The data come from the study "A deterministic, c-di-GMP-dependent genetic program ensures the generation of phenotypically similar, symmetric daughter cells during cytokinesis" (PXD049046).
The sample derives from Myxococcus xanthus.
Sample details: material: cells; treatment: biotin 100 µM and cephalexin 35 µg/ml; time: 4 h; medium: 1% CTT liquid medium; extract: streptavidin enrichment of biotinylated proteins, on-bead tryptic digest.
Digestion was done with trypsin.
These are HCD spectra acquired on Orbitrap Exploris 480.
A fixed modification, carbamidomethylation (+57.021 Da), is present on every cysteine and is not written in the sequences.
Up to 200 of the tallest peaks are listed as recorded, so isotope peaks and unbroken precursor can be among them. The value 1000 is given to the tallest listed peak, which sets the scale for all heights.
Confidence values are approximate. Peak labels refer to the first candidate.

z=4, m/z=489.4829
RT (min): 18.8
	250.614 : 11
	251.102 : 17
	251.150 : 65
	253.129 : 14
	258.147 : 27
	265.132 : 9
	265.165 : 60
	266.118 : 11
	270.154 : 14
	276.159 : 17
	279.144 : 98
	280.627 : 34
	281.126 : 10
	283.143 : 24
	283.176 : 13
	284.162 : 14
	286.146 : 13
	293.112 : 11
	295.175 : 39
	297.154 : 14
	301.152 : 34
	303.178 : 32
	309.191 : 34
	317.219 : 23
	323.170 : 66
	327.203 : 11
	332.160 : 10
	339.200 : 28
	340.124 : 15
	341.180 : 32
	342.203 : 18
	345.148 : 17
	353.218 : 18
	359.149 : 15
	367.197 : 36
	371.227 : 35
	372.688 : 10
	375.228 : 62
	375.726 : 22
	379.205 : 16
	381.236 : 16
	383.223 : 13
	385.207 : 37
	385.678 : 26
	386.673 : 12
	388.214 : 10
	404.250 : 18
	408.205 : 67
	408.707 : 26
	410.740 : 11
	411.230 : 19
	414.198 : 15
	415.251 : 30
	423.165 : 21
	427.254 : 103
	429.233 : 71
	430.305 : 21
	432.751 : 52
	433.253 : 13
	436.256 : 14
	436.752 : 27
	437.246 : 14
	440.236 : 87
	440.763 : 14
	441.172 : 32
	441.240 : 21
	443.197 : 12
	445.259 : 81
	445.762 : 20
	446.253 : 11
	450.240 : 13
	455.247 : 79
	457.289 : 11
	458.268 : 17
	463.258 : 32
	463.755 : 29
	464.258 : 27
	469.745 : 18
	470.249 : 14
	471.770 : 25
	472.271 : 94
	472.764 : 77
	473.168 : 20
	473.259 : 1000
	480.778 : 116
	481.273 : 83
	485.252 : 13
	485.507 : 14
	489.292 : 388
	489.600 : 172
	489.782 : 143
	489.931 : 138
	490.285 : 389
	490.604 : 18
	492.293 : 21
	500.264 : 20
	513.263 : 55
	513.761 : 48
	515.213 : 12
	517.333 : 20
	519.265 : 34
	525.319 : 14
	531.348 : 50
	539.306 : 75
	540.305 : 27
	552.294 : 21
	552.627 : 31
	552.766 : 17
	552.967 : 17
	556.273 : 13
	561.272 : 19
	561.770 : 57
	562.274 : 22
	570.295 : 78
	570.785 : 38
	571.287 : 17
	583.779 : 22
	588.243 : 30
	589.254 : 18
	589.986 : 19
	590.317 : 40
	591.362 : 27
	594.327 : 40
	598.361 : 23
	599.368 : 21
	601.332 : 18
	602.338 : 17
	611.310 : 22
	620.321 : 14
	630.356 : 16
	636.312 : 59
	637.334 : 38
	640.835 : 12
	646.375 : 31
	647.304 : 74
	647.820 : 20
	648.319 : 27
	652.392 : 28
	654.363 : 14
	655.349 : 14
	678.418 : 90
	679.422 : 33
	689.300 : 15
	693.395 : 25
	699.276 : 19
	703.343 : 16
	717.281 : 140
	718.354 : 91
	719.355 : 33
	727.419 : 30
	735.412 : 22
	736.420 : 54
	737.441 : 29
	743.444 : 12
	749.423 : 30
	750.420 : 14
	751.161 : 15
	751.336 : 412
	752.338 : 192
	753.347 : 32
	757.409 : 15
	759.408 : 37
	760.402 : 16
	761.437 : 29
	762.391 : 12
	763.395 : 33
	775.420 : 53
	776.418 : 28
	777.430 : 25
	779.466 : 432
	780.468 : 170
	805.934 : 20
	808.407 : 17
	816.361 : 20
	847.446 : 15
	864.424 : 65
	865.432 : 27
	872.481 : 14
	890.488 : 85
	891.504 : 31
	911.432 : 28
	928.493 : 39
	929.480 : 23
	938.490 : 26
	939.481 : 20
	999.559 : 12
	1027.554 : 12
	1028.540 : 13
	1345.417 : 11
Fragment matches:
| m/z | ion |
|---|---|
| 276.159 | y2 +EK |
| 404.250 | y3 +K |
| 517.333 | y4 +L |
| 646.375 | y5 +E |
| 775.420 | y6 +E |
| 388.214 | y6^2 |
| 938.490 | y7 +Y |
| 469.745 | y7^2 |
| 513.263 | y8^2 +S |
| 808.407 | y13^2 |
| 340.124 | b3 +DSH |
| 441.172 | b4 +T |
| 588.243 | b5 +F |
| 717.281 | b6 +E |
| 359.149 | b6^2 |
| 816.361 | b7 +V |
| 258.147 | y2-H2O |
| 757.409 | y6-H2O |
| 379.205 | y6-H2O^2 |
| 561.272 | y9-H2O^2 |
| 561.770 | y9-NH3^2 |
| 611.310 | y10-NH3^2 |
| 911.432 | y15-H2O^2 |
| 423.165 | b4-H2O |
| 699.276 | b6-H2O |
| 470.249 | y7^2 M+1 |
| 513.761 | y8^2 M+1 |
| 562.274 | y9-NH3^2 M+1 |
| 776.418 | y6 M+1 |
Interpretation: DSHTFEVNSYEELKEK
Posterior probability: 0.90
Modified residues: none
Theoretical neutral mass: 1953.8956 Da
Precursor mass error: +3.5 ppm
Intensity explained: 10%
Bonds covered: 12 of 15
From protein: Proline--tRNA ligase (proS, Q1CXV1)
Residues: 409-424
Protein's organism: Myxococcus xanthus
Likely co-fragmented peptide: LDRFDAPLVHQR [z=3] - y2 303.178, y3 440.236, y4 539.306, y5 652.392, b6 718.354, b8 928.493, b9 1027.554